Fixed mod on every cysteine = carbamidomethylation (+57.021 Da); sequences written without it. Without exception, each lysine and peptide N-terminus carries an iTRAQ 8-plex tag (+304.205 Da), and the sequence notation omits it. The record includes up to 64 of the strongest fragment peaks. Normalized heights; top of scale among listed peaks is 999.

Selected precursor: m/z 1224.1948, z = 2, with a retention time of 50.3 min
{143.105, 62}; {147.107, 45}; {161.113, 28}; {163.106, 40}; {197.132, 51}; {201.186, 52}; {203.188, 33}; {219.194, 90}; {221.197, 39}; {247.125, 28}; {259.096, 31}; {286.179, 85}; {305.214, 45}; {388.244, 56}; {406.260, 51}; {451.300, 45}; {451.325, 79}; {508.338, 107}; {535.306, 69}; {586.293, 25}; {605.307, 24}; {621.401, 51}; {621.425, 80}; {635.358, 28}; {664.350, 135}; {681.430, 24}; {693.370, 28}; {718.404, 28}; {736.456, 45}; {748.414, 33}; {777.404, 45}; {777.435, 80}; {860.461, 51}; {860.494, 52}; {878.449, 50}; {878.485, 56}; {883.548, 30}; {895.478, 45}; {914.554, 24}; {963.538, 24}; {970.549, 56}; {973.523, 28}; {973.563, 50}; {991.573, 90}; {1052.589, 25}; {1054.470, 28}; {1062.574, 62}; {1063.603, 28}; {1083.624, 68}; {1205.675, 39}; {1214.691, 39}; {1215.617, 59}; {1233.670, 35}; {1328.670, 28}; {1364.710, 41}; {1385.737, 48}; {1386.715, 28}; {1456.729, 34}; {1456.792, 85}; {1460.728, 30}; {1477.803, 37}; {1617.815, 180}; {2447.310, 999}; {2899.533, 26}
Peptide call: TEEITLAGNMLSFDIGK
Confidence: 99%
Also possible: -
Mods: only the fixed ones
Elemental formula: C94[13C]14H179N25[15N]2O34S
Theoretical neutral mass: 2446.3239 Da
Precursor mass error: +20.9 ppm
Intensity explained: 36%
Bonds covered: 14 of 16
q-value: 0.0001
Observed mass: 2446.375 Da
Residues whose order the peaks leave open: G8-N9, S12-F13
Peaks accounted for: 286.179 (int TLA); 305.214 (intact tag); 406.260 (b1); 451.325 (y1); 508.338 (y2); 535.306 (b2); 621.425 (y3); 664.350 (b3); 693.370 (y10²⁺); 736.456 (y4); 777.435 (b4); 860.461 (b5-H2O); 878.485 (b5); 970.549 (y6); 973.563 (b6-H2O); 991.573 (b6); 1083.624 (y7); 1205.675 (a9); 1214.691 (y8); 1233.670 (b9); 1364.710 (b10); 1385.737 (y10); 1456.792 (y11); 1477.803 (b11)

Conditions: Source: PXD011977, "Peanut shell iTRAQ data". The sample comes from Arachis hypogaea. Experimental condition: run type: fraction series; material: shell; extract: high-pH reversed-phase peptide fraction; itraq channels: mixed treatment conditions. Proteolysis was carried out with trypsin. Data were collected on TripleTOF 5600.